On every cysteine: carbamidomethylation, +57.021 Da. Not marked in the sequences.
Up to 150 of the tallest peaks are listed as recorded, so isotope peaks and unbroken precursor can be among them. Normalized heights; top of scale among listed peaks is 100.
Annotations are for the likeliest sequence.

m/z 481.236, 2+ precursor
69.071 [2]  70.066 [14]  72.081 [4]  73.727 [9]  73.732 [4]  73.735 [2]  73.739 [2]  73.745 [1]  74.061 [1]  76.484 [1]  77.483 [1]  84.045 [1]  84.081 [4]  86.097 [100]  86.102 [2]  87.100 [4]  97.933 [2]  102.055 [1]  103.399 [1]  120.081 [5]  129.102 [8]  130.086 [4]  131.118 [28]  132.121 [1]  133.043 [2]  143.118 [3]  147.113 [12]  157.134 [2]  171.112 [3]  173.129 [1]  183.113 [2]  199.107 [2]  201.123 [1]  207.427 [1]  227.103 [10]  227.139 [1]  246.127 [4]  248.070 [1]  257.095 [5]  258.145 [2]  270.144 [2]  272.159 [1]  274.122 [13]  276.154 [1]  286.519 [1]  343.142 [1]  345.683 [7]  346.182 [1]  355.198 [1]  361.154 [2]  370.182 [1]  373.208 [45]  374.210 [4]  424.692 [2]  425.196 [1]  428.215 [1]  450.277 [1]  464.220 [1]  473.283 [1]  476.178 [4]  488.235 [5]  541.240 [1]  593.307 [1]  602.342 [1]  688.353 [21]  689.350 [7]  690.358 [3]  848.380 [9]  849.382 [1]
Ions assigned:
y1 +K: 147.113
y2 +E: 276.154
y3 +P: 373.208
y4 +D: 488.235
y6 +SI: 688.353
y7 +C: 848.380
y7(2+): 424.692
b2 +IC: 274.122
b3 +S: 361.154
y1-18: 129.102
y1-17: 130.086
y2-18: 258.145
y3-18: 355.198
b3-18: 343.142
a2: 246.127
int SI-28: 173.129
int SI-18: 183.113
int PE-28: 199.107
int SI: 201.123
int PE: 227.103
int CS: 248.070
int CSID: 476.178
P immonium: 70.066
E-18 immonium: 84.045
K-17 immonium: 84.081
L/I immonium: 86.097
E immonium: 102.055
C(cam) immonium: 133.043
L/I immonium 13C: 87.100
y3 13C: 374.210
y7(2+) 13C: 425.196
y7 13C: 849.382
Peptide candidates: {"ICSIDPEK": 0.99}
Monoisotopic mass: 960.4586 Da
Explained intensity: 72%
Protein: UspA domain-containing protein (NEMVEDRAFT_v1g244537, A7SDN9)
Residues: 92-99
Protein's organism: Nematostella vectensis

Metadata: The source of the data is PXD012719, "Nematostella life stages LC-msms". In terms of species, the sample is from Nematostella vectensis. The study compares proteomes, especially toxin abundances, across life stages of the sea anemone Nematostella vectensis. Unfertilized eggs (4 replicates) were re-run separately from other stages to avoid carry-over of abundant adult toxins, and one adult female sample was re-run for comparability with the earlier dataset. Proteolysis was carried out with trypsin. Spectra from Q Exactive, fragmentation method HCD.